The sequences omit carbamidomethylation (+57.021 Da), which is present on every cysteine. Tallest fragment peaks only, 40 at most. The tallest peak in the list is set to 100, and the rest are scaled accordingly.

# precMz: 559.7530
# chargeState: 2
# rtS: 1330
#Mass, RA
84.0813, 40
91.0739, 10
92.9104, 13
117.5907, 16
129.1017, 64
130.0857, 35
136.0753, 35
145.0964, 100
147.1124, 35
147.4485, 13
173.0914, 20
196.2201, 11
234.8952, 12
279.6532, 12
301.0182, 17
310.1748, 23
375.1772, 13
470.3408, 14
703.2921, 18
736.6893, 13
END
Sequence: TADKMMMYK 0.99
Modified residues: none; Formula: C47H79N11O14S3; Precursor error: -5.0 ppm; Protein match: Glutamine synthetase (glnA, A0A0K2G9R8); Species: Nitrospira moscoviensis; Observed mass: 1117.491 Da; Stretches of unproven order: T1-A2, D3-K4
Peaks accounted for:
84.08,imm(K-NH3)
129.10,y1-H2O+
130.09,y1-NH3+
136.08,imm(Y)
145.10,a2+
147.11,y1+
173.09,b2+
310.17,y2+
703.29,y5+

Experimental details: The sample originates from Nitrospira moscoviensis. The proteins underwent trypsin digestion. The peptides were measured on Q Exactive.